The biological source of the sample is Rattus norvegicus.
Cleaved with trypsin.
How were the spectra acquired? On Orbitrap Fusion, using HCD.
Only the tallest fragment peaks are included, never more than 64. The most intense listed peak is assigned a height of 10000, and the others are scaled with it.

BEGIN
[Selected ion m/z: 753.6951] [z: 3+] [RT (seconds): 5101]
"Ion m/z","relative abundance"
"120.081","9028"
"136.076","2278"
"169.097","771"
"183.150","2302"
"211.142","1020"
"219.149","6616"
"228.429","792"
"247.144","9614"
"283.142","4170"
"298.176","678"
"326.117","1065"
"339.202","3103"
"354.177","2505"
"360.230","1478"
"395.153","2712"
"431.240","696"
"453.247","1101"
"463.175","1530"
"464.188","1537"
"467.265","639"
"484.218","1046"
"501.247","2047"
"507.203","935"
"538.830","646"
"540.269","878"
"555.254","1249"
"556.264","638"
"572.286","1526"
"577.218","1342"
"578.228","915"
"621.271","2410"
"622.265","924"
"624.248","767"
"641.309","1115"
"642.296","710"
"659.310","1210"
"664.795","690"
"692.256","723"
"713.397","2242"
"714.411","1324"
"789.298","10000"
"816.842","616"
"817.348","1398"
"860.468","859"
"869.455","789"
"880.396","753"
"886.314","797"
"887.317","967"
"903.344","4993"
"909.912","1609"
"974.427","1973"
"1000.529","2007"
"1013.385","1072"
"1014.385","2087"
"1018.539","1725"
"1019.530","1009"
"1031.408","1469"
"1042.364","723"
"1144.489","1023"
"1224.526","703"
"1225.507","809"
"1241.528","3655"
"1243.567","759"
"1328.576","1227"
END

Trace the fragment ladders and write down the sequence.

Neutral precursor mass: 2258.063 Da, from m/z 753.6951 at charge 3+.

For the y series, read from the C-terminus and start from water plus a proton (19.018):
y2 326.117: +307.099 = a gap consistent with C(+57.02) + F
y3 463.175: +137.058 = H
y4 577.218: +114.043 = N
y5 692.256: +115.038 = D
y6 789.298: +97.042 = P
y7 903.344: +114.046 = N
y8 1031.408: +128.064 = Q
y9 1144.489: +113.081 = L/I
y10 1241.528: +97.039 = P
y11 1328.576: +87.048 = S
Remaining mass between the last y ion and MH+: 930.49 = a gap of unknown composition

b ladder as read from the N-terminus, with a proton (1.007) as the base:
b2 247.144: +246.137 = a gap consistent with F + V
b3 360.230: +113.086 = L/I
b ion 713.397: +353.167 = a gap of unknown composition
b ion 860.468: +147.071 = F
b ion 1018.539: +158.071 = a gap consistent with A + S, or G + T

Joining the ladders at b 860.468 and y 1328.576: 71.03 = A

Partial sequence: <gap 246.137>L<gap 353.167>FASPLQNPDNH<gap 307.099>. L is written for L/I.

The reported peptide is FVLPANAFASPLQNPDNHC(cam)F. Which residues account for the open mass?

- FV: calculated 246.137, observed 246.137
- PANA: calculated 353.170, observed 353.167
- C(cam)F: calculated 307.099, observed 307.099
Whole peptide: calculated 2258.058 Da, measured 2258.063.

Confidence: 0.99
Matched peaks:
immonium F: 120.081
internal-PA: 169.097
internal-LP-CO: 183.150
internal-LP: 211.142
a2+: 219.149
b2+: 247.144
internal-PAN: 283.142
internal-SPL: 298.176
y2+: 326.117
internal-PLQ: 339.202
internal-PANA: 354.177
b3+: 360.230
y6++: 395.153
internal-PLQN: 453.247
y3+: 463.175
internal-PDNH: 464.188
internal-PANAF: 501.247
y8-H2O++: 507.203
internal-PANAFA: 572.286
y4+: 577.218
y10++: 621.271
y11++: 664.795
y5+: 692.256
b7+: 713.397
y6+: 789.298
b8+: 860.468
y7-NH3+: 886.314
y7+: 903.344
b10-H2O+: 1000.529
y8-H2O+: 1013.385
y8-NH3+: 1014.385
b10+: 1018.539
y8+: 1031.408
y9+: 1144.489
y10-NH3+: 1224.526
y10+: 1241.528
y11+: 1328.576